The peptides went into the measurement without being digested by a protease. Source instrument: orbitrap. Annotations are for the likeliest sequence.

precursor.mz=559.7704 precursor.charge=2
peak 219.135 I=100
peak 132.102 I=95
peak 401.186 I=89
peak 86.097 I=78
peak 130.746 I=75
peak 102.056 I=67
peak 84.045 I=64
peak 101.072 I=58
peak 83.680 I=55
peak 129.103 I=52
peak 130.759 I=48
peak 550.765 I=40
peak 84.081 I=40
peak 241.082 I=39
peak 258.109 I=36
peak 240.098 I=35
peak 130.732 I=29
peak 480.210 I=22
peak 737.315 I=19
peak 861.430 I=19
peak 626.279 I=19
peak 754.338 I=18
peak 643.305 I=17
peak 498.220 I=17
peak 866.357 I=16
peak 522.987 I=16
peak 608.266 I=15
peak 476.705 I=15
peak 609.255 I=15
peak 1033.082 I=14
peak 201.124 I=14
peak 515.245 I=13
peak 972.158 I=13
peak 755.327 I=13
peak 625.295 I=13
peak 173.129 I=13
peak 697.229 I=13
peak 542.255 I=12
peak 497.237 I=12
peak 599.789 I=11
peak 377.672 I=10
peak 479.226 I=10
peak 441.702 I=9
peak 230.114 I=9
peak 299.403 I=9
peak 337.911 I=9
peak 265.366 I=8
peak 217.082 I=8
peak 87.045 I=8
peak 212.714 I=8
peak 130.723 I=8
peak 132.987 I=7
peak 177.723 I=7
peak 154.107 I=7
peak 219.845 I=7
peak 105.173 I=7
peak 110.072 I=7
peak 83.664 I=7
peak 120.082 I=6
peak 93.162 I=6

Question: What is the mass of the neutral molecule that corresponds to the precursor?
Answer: 1117.526 Da, found by subtracting 1.00728 from the m/z and multiplying the difference by 2.

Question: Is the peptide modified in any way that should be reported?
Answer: Modifications to report: none.

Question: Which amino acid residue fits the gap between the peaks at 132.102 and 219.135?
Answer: Difference 87.033, in line with serine (S) (residue mass 87.032).

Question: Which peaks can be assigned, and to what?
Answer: 132.102 y1 +L; 219.135 y2 +S; 861.430 y7; 258.109 b2 +QE; 515.245 b4 +KE; 643.305 b5 +Q; 201.124 y2-H2O; 240.098 b2-H2O; 241.082 b2-NH3; 497.237 b4-H2O; 498.220 b4-NH3; 625.295 b5-H2O; 626.279 b5-NH3; 754.338 b6-NH3; 377.672 b6-NH3 2+; 441.702 b7-H2O 2+; 101.072 a1; 230.114 a2; 550.765 p-H2O 2+; 217.082 int. ES; 84.045 imm(E-H2O); 84.081 imm(K-NH3); 86.097 imm(L/I); 102.056 imm(E)

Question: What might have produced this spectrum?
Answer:
  QEKEQQESL (0.99)

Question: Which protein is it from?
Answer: Golgin subfamily A member 4 (GOLGA4, Q13439), residues 527 to 535.

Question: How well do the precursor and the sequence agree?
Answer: Theory gives m/z 559.7698; the error is then +1.0 ppm.